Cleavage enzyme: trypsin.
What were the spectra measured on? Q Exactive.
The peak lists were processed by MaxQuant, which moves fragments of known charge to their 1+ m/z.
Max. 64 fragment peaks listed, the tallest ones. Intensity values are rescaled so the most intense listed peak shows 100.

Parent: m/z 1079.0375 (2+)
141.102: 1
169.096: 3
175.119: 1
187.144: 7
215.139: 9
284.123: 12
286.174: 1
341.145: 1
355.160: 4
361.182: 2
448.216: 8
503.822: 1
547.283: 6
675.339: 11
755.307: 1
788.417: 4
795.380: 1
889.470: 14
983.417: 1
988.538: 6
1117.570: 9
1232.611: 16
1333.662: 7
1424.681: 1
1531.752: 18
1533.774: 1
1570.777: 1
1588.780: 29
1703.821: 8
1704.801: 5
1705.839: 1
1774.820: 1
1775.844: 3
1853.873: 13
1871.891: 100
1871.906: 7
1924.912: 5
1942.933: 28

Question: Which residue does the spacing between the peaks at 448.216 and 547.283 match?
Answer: They sit 99.067 apart, and that matches valine (V) (residue mass 99.068).

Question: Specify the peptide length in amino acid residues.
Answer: It contains 21 residues.

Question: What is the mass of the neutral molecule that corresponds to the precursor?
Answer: By the relation M = (m/z − 1.00728) × 2, M is 2156.060 Da.

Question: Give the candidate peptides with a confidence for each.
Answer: TLAPADGPTTDEVTLQVSGER [secure, 99%]

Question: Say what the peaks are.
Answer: 141.10 is internal-AP-CO, 169.10 is internal-AP, 175.12 is y1, 187.14 is a2, 215.14 is b2, 284.12 is internal-PAD, 286.17 is b3, 341.15 is internal-PADG, 355.16 is internal-APAD, 361.18 is y3, 448.22 is y4, 547.28 is y5, 675.34 is y6, 788.42 is y7, 889.47 is y8, 988.54 is y9, 1117.57 is y10, 1232.61 is y11, 1333.66 is y12, 1531.75 is y14, 1570.78 is y15-H2O, 1588.78 is y15, 1703.82 is y16, 1774.82 is y17, 1853.87 is y18-H2O, 1871.89 is y18, 1924.91 is y19-H2O, 1942.93 is y19

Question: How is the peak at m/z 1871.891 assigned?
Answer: The identity of the m/z 1871.891 peak is y18: the last 18 residues (PADGPTTDEVTLQVSGER), charge 1+.